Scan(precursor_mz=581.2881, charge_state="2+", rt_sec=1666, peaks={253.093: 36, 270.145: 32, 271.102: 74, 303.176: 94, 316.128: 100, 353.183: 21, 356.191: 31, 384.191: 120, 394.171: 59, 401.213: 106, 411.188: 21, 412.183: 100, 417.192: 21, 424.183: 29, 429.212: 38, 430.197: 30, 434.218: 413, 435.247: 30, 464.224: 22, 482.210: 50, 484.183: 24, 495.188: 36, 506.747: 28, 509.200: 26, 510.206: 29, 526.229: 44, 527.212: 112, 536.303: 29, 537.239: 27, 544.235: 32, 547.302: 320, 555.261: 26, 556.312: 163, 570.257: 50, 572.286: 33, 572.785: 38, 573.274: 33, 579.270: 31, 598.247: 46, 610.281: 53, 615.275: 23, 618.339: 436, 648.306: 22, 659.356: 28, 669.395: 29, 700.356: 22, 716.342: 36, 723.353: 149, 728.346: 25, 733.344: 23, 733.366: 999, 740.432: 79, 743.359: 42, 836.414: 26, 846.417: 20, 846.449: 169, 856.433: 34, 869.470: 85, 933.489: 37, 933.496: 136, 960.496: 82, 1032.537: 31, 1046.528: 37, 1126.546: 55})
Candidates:
* GGSNLDAIMQR (confidence 99%)
PTMs: none; Chemical formula: C46H80N16O17S; Cleavages seen: 7 of 10; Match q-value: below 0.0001; Protein match: 3,4-dihydroxy-2-butanone 4-phosphate synthase (ribB, Q2YMF7); Taxon: Brucella abortus; Observed mass: 1160.562 Da
Explained peaks: y2 (303.176); b4 (316.128); a5 (401.213); b5-NH3 (412.183); y3-NH3 (417.192); b5 (429.212); internal SNLD (430.197); y3 (434.218); b6-H2O (526.229); b6-NH3 (527.212); b6 (544.235); y4 (547.302); precursor-H2O²⁺ (572.286); precursor-H2O²⁺ 13C (572.785); b7-NH3 (598.247); b7 (615.275); y5 (618.339); y6-NH3 (716.342); y6 (733.366); y7 (846.449); y8 (960.496)

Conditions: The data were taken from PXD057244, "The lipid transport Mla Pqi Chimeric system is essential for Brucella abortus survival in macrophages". The sample under study is from Brucella abortus. Experimental condition: material: cell lysate; extract: Strep-tag affinity pull-down of MpcA (MagStrep XT beads). Digestion enzyme: trypsin. The instrument was timsTOF Pro.